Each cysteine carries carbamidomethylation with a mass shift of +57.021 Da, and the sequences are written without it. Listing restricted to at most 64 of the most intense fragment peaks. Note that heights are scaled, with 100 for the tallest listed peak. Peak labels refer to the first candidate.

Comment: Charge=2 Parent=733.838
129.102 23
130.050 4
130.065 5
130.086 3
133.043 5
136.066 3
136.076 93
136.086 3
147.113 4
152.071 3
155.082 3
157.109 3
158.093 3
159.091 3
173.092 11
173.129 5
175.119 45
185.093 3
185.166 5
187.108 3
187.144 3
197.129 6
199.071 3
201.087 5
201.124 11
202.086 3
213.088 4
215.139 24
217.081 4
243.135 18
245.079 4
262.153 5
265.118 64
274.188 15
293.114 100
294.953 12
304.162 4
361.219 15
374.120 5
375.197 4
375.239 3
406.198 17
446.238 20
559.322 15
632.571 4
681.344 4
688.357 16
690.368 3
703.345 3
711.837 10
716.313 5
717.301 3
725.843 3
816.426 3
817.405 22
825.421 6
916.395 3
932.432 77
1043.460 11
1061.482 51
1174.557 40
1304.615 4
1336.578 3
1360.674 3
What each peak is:
175.12 → y1 +R
304.16 → y2 +E
375.20 → y3 +A
446.24 → y4 +A
559.32 → y5 +I
688.36 → y6 +E
817.41 → y7 +E
932.43 → y8 +N[+0.9840]
1061.48 → y9 +E
1174.56 → y10 +L
293.11 → b2 +YE
406.20 → b3 +L
157.11 → y1-H2O
158.09 → y1-NH3
1043.46 → y9-H2O
265.12 → a2
173.09 → internal-AE-CO
201.09 → internal-AE
215.14 → internal-EL-CO
217.08 → internal-EN[+0.9840]-CO
243.14 → internal-EL
245.08 → internal-EN[+0.9840]
374.12 → internal-EN[+0.9840]E
136.08 → Imm-Y
Assignment: YELEN[+0.9840]EEIAAER
Assignment confidence: secure, 99%
Theoretical neutral mass: 1465.6573 Da; Cleavages seen: 10 of 11; Order not fixed by the main ion series: Y1-E2

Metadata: The analysed material came from Homo sapiens. Recorded for this sample: material: lens fiber cells; extract: urea-insoluble fraction; lens region: outer nucleus. The sample was digested using trypsin. Acquisition: HCD on Q Exactive.